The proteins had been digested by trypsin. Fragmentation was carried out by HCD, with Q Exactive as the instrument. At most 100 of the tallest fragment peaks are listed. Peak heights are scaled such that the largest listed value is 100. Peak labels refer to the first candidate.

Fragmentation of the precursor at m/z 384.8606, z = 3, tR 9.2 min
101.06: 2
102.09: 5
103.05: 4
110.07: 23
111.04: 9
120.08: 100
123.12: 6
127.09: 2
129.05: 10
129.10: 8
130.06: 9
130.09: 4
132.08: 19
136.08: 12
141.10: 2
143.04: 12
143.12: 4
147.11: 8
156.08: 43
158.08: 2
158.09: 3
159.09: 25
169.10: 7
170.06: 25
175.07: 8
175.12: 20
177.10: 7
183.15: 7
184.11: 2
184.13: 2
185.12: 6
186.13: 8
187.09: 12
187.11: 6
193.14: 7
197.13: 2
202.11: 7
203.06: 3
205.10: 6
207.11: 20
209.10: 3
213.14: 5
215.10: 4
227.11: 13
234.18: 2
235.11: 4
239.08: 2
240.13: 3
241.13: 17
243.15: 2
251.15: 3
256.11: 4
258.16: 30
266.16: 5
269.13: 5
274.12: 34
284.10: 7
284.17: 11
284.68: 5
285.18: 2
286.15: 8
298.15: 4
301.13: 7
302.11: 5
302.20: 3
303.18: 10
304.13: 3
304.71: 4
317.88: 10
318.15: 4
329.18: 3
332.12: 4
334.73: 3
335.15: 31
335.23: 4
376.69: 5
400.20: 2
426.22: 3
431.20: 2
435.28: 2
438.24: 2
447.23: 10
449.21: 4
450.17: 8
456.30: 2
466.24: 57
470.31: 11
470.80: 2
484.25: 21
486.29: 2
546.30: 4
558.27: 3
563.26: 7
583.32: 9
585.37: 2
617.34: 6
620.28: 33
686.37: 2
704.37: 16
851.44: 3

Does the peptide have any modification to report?
No.

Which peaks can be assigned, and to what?
- y1, 147.11
- y2, 284.17
- y3, 447.23
- y4, 546.30
- y5, 617.34
- y6, 704.37
- y7, 851.44
- y7²⁺, 426.22
- b2, 215.10
- y1-H2O, 129.10
- y1-NH3, 130.09
- y2-H2O, 266.16
- y6-H2O, 686.37
- a2, 187.11
- int VYH, 400.20
- immonium H, 110.07
- immonium F, 120.08
- immonium Y, 136.08

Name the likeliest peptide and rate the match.
  VDSFSAVYHK (99%)

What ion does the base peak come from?
Peak m/z 120.08 -> immonium F: the immonium ion of phenylalanine.

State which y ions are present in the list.
y1, y2, y3, y4, y5, y6 and y7.